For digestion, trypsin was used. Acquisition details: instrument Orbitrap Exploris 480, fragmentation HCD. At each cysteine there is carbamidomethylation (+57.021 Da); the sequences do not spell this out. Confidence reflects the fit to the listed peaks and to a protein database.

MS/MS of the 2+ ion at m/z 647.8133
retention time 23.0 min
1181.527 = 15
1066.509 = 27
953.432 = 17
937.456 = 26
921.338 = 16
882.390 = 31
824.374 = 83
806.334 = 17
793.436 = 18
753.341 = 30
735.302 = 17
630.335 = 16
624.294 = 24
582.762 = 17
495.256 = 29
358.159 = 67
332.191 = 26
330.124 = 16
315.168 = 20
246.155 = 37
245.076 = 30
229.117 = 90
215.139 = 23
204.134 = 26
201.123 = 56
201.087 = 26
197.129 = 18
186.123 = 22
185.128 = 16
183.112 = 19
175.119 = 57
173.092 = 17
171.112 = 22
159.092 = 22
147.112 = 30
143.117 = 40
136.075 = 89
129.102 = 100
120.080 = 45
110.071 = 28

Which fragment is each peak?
[(147.112, "y1 +K"), (204.134, "y2 +G"), (332.191, "y3 +Q"), (495.256, "y4 +Y"), (624.294, "y5 +E"), (753.341, "y6 +E"), (824.374, "y7 +A"), (937.456, "y8 +I"), (1066.509, "y9 +E"), (1181.527, "y10 +D"), (229.117, "b2 +LD"), (358.159, "b3 +E"), (129.102, "y1-H2O"), (186.123, "y2-H2O"), (315.168, "y3-NH3"), (582.762, "y10-NH3(2+)"), (201.123, "a2"), (173.092, "internal-AE-CO"), (185.128, "internal-IA"), (201.087, "internal-AE"), (245.076, "internal-DE"), (136.075, "Imm-Y")]

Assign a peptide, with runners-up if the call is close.
LDEIAEEYQGK (secure)

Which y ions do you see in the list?
y1, y2, y3, y4, y5, y6, y7, y8, y9 and y10.

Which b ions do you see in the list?
b2 and b3.

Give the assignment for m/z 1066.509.
m/z 1066.509, ion y9, the last 9 residues (EIAEEYQGK), charge 1+.